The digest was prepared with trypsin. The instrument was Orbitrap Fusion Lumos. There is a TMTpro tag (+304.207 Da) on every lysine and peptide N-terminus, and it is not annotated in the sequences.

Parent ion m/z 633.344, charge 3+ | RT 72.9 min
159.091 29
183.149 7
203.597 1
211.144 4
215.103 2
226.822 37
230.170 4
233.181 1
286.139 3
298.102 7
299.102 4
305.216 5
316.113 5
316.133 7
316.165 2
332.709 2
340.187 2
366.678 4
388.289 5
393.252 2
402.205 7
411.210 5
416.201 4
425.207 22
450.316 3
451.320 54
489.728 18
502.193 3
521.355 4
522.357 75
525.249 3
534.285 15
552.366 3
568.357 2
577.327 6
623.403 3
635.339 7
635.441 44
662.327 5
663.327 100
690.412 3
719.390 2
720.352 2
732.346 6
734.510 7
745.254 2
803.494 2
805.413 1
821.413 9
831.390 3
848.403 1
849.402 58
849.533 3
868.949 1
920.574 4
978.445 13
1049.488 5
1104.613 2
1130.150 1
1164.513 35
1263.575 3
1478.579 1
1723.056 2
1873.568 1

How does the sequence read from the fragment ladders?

In neutral form, the 3+ precursor at m/z 633.344 has a mass of 1897.010 Da.

y ladder from the C-terminus, baseline water + proton = 19.018:
y1 451.320: +432.302 = K(+304.21)
y2 522.357: +71.037 = A
y3 635.441: +113.084 = L/I
y4 734.510: +99.069 = V
y5 849.533: +115.023 = D
y6 920.574: +71.041 = A
The last y ion falls 977.44 short of MH+, which corresponds to a gap of unknown composition

For the b series, read from the N-terminus and start from a proton (1.007):
b? 534.285: +533.278 = a gap that fits D + N, after taking off the terminal +304.21 (order open)
b? 663.327: +129.042 = E
b? 849.402: +186.075 = W
b? 978.445: +129.043 = E
b? 1049.488: +71.043 = A
b? 1164.513: +115.025 = D
b? 1263.575: +99.062 = V
Interval from the last b ion to the full peptide (MH+ less H2O): 616.43 = a gap of unknown composition

Result: [533.278 Da]EWEADVLAK, incomplete where a mass is shown. Any L could be I.

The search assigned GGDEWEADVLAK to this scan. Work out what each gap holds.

533.278 = [+304.2071]-GGD (calculated 533.277)
The peptide's calculated mass is 1897.008 Da.

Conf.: very strong, 99%
Fragment ions:
Imm-W: 159.091
int DV: 215.103
int ADV: 286.139
int EAD-H2O: 298.102
whole tag: 305.216
int EAD: 316.113
y1: 451.320
int WEAD: 502.193
y2: 522.357
b3: 534.285
y3: 635.441
b4: 663.327
y4: 734.510
a5: 821.413
b5-H2O: 831.390
b5: 849.402
y5: 849.533
y6: 920.574
b6: 978.445
b7: 1049.488
b8: 1164.513
b9: 1263.575